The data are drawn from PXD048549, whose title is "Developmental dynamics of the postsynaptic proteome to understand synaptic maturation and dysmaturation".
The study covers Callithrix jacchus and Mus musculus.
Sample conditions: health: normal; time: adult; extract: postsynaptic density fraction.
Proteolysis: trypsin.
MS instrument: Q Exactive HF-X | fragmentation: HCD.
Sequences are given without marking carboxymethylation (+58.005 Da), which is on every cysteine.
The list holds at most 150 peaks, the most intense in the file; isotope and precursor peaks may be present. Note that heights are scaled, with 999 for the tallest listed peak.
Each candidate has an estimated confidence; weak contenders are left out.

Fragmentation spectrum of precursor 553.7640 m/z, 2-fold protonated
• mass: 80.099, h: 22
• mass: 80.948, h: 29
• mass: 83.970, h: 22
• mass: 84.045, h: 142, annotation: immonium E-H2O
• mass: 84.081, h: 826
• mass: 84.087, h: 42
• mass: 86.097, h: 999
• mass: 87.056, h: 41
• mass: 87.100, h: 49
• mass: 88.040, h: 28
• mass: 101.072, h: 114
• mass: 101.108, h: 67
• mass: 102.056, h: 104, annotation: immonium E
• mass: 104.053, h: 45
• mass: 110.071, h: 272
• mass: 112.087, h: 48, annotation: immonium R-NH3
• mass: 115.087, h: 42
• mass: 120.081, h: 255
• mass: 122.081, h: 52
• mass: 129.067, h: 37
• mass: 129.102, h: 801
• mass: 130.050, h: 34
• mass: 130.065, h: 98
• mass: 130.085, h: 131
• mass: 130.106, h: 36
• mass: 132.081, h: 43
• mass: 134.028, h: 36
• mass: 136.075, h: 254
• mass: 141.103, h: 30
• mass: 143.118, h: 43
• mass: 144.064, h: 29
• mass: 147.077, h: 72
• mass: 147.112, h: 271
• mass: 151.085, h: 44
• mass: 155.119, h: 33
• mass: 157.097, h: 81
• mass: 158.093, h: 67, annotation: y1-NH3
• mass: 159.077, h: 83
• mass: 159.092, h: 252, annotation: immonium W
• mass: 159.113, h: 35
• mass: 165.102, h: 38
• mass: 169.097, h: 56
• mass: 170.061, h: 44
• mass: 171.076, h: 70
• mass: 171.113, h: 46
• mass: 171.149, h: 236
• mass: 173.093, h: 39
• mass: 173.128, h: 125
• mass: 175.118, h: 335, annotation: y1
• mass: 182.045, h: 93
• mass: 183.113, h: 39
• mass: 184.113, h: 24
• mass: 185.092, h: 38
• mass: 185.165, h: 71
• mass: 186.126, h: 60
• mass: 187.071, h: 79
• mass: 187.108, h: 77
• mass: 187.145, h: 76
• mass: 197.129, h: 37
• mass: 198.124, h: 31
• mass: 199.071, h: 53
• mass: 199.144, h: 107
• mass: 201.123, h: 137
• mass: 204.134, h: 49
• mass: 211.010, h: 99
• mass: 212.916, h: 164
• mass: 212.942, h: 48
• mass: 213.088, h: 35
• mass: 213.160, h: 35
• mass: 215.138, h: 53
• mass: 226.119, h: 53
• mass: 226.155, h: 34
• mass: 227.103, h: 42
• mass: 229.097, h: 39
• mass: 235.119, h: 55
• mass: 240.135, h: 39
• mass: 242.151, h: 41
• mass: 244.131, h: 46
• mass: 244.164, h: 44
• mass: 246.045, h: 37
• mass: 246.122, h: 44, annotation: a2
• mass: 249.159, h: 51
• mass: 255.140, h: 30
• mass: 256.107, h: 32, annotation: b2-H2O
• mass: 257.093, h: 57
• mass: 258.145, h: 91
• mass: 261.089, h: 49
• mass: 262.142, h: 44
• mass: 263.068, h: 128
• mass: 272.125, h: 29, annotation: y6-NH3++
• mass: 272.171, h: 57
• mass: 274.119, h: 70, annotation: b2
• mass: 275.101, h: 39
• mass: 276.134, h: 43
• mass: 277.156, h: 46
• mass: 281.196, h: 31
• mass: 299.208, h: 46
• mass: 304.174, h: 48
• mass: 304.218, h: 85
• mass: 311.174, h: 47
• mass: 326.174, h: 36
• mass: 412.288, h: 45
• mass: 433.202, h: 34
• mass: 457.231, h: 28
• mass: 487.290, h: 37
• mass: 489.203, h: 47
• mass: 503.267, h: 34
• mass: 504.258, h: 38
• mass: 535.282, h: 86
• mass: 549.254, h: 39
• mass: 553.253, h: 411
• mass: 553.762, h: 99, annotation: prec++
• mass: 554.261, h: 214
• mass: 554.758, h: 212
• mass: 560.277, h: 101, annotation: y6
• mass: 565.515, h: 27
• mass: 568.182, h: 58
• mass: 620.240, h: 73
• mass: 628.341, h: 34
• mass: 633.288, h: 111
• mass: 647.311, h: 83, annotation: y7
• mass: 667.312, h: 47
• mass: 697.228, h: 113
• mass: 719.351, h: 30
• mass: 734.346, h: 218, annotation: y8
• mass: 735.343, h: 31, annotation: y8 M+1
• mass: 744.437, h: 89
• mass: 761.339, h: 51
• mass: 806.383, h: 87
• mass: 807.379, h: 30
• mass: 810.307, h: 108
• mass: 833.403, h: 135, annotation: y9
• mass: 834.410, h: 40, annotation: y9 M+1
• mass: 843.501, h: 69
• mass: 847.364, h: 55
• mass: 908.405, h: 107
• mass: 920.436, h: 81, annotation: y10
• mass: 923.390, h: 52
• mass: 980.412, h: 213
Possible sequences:
1. WSVSSGGAAER, probable
Formula: C46H71N15O17
Precursor mass error: -1.6 ppm
Bond coverage: 6 of 10
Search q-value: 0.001
Measured neutral mass: 1105.513 Da
Order not fixed by the main ion series: G6-E10